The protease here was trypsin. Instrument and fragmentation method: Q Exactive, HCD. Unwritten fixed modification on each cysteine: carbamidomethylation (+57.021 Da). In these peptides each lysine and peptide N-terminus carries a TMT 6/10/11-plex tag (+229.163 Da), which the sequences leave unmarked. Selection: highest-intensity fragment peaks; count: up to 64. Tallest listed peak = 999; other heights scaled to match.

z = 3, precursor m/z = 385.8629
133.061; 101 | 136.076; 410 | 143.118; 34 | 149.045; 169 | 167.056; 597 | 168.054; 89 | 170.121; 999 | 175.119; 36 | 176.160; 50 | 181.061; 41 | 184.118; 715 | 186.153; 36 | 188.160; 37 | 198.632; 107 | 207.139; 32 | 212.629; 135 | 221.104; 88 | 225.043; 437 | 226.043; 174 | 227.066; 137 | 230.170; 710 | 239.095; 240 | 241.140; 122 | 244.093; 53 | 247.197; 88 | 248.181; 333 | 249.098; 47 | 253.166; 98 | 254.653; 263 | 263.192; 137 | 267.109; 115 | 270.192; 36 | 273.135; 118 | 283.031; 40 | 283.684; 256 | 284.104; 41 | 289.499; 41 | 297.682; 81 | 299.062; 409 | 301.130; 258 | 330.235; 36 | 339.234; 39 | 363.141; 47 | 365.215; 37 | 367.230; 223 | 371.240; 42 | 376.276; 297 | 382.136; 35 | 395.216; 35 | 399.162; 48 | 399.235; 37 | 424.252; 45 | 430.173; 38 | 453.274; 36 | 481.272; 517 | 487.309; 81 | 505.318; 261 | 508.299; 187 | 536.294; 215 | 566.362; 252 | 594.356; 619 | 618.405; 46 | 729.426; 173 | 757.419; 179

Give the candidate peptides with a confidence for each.
HGGLYHEN
Confidence: 0.90

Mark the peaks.
184.118 (b1++), 230.170 (cleaved tag), 594.356 (b4), 481.272 (b3), 136.076 (imm. Y), 566.362 (a4), 367.230 (b1), 757.419 (b5), 729.426 (a5), 212.629 (b2++), 241.140 (b3++), 133.061 (y1), 297.682 (b4++), 244.093 (y2-H2O), 399.162 (y3), 424.252 (b2), 339.234 (a1), 430.173 (YHE internal), 453.274 (a3), 382.136 (y3-NH3)

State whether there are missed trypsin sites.
No missed cleavages.